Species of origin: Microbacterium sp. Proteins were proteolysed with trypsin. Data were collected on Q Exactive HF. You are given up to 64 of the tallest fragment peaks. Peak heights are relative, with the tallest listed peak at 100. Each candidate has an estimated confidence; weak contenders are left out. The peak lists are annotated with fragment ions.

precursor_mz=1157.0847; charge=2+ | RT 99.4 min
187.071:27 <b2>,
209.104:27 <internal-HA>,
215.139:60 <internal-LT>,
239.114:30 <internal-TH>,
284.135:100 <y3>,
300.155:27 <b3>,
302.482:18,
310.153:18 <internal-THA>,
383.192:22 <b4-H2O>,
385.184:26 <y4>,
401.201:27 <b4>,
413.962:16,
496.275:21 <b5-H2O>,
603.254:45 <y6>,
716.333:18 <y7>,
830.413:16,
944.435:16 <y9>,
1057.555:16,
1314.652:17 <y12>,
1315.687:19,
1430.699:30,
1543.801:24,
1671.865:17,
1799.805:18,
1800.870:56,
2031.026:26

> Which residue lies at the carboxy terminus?
G (glycine).

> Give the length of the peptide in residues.
The peptide is 21 residues long.

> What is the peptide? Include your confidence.
GELTLEQLDEKLDLLSMTHAG
Est. probability: 99%
Could also be: none in contention

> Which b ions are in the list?
b2, b3 and b4.

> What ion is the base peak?
Peak m/z 284.135 -> y3: the last 3 residues (HAG), charge 1+.

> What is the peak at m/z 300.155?
The ion b3 gives the peak at m/z 300.155; it corresponds to the first 3 residues (GEL), charge 1+.

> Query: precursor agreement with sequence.
Expected m/z 1157.0858; deviation -0.9 ppm.